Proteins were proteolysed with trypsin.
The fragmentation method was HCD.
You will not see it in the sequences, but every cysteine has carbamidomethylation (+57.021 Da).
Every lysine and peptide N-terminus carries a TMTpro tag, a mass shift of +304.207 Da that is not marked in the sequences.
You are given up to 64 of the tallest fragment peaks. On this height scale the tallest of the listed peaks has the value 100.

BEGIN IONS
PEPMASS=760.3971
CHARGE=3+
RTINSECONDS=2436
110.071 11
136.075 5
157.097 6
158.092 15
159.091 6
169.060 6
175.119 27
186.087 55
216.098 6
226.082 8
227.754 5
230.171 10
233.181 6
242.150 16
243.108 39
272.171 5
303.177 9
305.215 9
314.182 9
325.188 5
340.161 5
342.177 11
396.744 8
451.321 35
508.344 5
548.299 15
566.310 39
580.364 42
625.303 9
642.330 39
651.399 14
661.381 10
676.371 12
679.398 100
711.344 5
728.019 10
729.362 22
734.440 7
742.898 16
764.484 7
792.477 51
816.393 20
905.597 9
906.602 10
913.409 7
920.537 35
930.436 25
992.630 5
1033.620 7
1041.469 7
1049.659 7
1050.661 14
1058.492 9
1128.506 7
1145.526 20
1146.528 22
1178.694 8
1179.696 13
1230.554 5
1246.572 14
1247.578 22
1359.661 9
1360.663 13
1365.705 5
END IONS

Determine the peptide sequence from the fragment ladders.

The precursor, m/z 760.3971 with charge state 3+, has neutral mass 2278.169 Da.

Series: y; read from: C-terminus; start: water plus a proton (19.018):
y1 175.119: +156.101 = R
y2 303.177: +128.058 = Q
y? 642.330: +339.153 = a gap that this step does not resolve
y? 729.362: +87.032 = S
y? 816.393: +87.031 = S
y? 930.436: +114.043 = N
y? 1058.492: +128.056 = Q
y? 1145.526: +87.034 = S
y? 1246.572: +101.046 = T
y? 1359.661: +113.089 = L/I
Between the last y ion and the whole peptide (MH+): 919.52 = a gap that this step does not resolve

b ions: N-terminus first, starting mass one proton (1.007):
b? 566.310: +565.303 = a gap consistent with C(+57.02) + T, or F + N, or M(+15.99) + N, after taking off the terminal +304.21
b? 679.398: +113.088 = L/I
b? 792.477: +113.079 = L/I
b? 920.537: +128.060 = Q
b? 1033.620: +113.083 = L/I

Sequence with mass gaps: <gap 565.303>LLQLTSQNSS<gap 339.153>QR. Each L may be isoleucine.

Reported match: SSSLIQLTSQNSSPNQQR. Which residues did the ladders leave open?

565.303 Da is [+304.2071]-SSS, whose residues add up to 565.303.
339.153 Da is PNQ, whose residues add up to 339.154.
The peptide's calculated mass is 2278.184 Da.

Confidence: 90%
Peak labels:
mz,ion
158.092,y1-NH3
175.119,y1
216.098,int. SQ
242.150,int. IQ
243.108,int. QN
303.177,y2
305.215,intact tag
340.161,int. PNQ
548.299,b3-H2O
566.310,b3
625.303,y5-NH3
642.330,y5
651.399,a4
661.381,b4-H2O
679.398,b4
729.362,y6
764.484,a5
792.477,b5
816.393,y7
913.409,y8-NH3
920.537,b6
930.436,y8
1033.620,b7
1041.469,y9-NH3
1058.492,y9
1128.506,y10-NH3
1145.526,y10
1146.528,y10 iso1
1246.572,y11
1359.661,y12
1360.663,y12 iso1